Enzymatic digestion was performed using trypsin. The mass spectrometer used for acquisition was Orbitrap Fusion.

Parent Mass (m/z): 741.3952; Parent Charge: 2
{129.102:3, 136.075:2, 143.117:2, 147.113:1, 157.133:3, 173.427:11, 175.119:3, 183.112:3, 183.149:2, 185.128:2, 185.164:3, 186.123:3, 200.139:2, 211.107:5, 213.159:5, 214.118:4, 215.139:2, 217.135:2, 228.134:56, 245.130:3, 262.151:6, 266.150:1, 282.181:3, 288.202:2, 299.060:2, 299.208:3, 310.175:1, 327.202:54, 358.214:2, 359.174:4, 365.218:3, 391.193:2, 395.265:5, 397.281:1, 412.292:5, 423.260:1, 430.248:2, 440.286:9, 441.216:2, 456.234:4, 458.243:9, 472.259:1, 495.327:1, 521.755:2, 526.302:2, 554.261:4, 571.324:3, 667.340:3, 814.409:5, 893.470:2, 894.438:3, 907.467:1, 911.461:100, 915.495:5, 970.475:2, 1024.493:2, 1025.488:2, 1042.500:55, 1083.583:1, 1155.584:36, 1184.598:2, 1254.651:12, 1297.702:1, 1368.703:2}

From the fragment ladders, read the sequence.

Since the precursor at m/z 741.3952 has charge 2+, its neutral mass is 1480.776 Da.

y-ion series, C-terminus onward, starting at 19.018 (water plus a proton):
y1 175.119: +156.101 = R
y2 262.151: +87.032 = S
y3 391.193: +129.042 = E
y4 554.261: +163.068 = Y
y5 667.340: +113.079 = L/I
y6 814.409: +147.069 = F
y7 911.461: +97.052 = P
y8 1042.500: +131.039 = M
y9 1155.584: +113.084 = L/I
y10 1254.651: +99.067 = V
y11 1368.703: +114.052 = N
Going from the last y ion to the whole peptide (MH+): 113.08 = L/I

b ions in order from the N-terminus, measured from a proton (1.007):
b2 228.134: +227.127 = a mass that would fit A + R, or L/I + N, or Q + V
b3 327.202: +99.068 = V
b4 440.286: +113.084 = L/I
b5 571.324: +131.038 = M

Result: INVIMPFLYESR, 1480.775 Da (calculated). The masses do not tell L from I, so that choice is not read from the ladders.

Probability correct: 99%
Peak labels:
  911.461 y7
  228.134 b2
  1042.500 y8
  327.202 b3
  1155.584 y9
  1254.651 y10
  440.286 b4
  458.243 int(NVIM)
  262.151 y2
  211.107 b2-NH3
  412.292 a4
  213.159 int(VI)
  814.409 y6
  214.118 int(NV)
  456.234 y7²⁺
  554.261 y4
  186.123 int(NV-CO)
  299.208 a3
  185.164 int(VI-CO)
  571.324 b5
  175.119 y1
  245.130 int(IM)
  667.340 y5
  894.438 y7-NH3
  136.075 immonium Y
  200.139 a2
  217.135 int(IM-CO)
  521.755 y8²⁺
  1368.703 y11
  1024.493 y8-H2O
  358.214 int(PFL)
  391.193 y3
  423.260 b4-NH3
  310.175 b3-NH3